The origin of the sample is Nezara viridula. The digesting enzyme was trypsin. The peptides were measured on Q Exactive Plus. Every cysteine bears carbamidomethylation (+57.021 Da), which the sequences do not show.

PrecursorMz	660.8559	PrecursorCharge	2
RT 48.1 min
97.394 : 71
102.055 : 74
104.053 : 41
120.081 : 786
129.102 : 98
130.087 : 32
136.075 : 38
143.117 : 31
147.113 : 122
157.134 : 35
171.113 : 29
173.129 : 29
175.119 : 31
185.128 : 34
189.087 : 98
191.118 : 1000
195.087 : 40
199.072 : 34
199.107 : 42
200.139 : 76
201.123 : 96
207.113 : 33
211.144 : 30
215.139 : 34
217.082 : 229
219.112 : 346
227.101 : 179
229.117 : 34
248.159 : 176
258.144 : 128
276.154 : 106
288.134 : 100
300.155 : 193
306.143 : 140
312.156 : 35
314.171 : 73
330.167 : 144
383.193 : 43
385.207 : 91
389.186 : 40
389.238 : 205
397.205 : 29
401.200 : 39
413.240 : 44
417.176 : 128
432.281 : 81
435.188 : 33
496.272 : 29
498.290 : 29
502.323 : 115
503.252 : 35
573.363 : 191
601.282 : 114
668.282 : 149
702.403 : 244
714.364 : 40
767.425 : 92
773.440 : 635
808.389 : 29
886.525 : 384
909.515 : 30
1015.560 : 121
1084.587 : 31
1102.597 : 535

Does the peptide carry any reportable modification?
Nope.

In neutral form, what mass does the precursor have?
By the relation M = (m/z − 1.00728) × 2, M is 1319.697 Da.

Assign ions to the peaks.
191.118 [a2] | 120.081 [imm. F] | 773.440 [y7] | 1102.597 [y10] | 886.525 [y8] | 219.112 [b2] | 702.403 [y6] | 217.082 [int(SE)] | 389.238 [y3] | 573.363 [y5] | 330.167 [int(SEL)] | 306.143 [b3] | 258.144 [y2-H2O] | 417.176 [b4-H2O] | 147.113 [y1] | 1015.560 [y9] | 502.323 [y4] | 276.154 [y2] | 288.134 [b3-H2O] | 129.102 [y1-H2O] | 189.087 [int(SE-CO)] | 385.207 [int(LAEA)] | 102.055 [imm. E] | 314.171 [int(ELA)] | 401.200 [int(SELA)] | 157.134 [int(LA-CO)] | 312.156 [int(SEL-H2O)] | 199.072 [int(SE-H2O)] | 185.128 [int(LA)] | 435.188 [b4] | 130.087 [y1-NH3] | 1084.587 [y10-H2O]

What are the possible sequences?
* AFSELAEAILEK (prob. 99%)

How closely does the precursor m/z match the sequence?
The mass error is 0.0 ppm, as the calculated m/z is 660.8559.

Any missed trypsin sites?
The peptide contains none.

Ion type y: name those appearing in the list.
y1, y2, y3, y4, y5, y6, y7, y8, y9 and y10.

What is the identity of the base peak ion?
Ion: a2. m/z: 191.118. Corresponds to the first 2 residues (AF), charge 1+, minus CO.